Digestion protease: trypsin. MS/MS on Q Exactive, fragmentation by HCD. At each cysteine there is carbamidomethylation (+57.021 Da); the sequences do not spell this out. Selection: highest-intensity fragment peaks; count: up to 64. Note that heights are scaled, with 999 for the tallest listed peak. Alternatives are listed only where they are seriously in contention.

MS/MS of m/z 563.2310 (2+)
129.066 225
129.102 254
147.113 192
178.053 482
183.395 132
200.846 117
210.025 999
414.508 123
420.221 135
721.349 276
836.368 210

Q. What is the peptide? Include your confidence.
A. ECDSDVCLK (confidence 0.99)

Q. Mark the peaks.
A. y1-H2O 129.102, y1 147.113, y3 420.221, y6 721.349, y7 836.368

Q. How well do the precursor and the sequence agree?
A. The theoretical value, m/z 563.2312, yields a relative error of -0.3 ppm.

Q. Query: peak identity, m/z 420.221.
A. The peak at m/z 420.221 belongs to y3, i.e. the last 3 residues (CLK), charge 1+.

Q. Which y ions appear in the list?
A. y1, y3, y6 and y7.

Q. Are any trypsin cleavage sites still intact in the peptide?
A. Missed sites: 0.